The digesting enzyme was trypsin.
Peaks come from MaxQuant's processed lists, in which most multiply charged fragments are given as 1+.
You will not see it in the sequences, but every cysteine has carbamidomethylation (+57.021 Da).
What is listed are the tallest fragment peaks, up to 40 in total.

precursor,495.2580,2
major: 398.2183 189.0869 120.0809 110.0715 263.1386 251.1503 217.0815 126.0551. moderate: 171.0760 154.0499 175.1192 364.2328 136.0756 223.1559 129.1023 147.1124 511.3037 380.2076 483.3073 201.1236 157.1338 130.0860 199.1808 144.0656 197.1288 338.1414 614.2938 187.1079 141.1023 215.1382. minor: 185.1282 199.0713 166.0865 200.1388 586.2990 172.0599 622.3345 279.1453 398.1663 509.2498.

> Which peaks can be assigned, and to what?
398.2183	int FLH
189.0869	a2
120.0809	imm F
110.0715	imm H
263.1386	y2
251.1503	int LH
217.0815	b2
364.2328	int LHL
223.1559	int LH-28
511.3037	int FLHL
614.2938	b5
199.0713	b2-18
166.0865	y1
586.2990	a5

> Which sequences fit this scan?
1. SEFLHLPF, fairly high, 95%

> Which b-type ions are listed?
b2 and b5.

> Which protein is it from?
Trithorax group protein osa isoform X1 (LOC118277936, A0A9R0DGX0, Spodoptera frugiperda), residues 1288 to 1295 (shared; other genes: 1).